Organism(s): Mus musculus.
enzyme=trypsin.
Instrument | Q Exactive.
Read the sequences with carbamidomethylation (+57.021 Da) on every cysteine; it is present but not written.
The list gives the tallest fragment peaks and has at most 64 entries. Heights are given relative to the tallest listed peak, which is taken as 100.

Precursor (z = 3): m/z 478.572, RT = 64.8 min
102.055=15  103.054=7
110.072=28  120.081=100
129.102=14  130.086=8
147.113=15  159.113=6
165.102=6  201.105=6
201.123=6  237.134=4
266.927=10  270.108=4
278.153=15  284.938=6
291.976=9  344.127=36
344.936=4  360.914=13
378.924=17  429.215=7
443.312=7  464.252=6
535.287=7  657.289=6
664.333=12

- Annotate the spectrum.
  147.113 y1+ +K
278.153 y2+ +M
464.252 y4+ +SV
535.287 y5+ +A
664.333 y6+ +E
344.127 b3+ +PMD
657.289 b6+ +IEA
129.102 y1-H2O+
130.086 y1-NH3+
201.105 a2+
102.055 Imm-E

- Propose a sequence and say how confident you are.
  PMDIEAIEASVMK
P(correct): 99%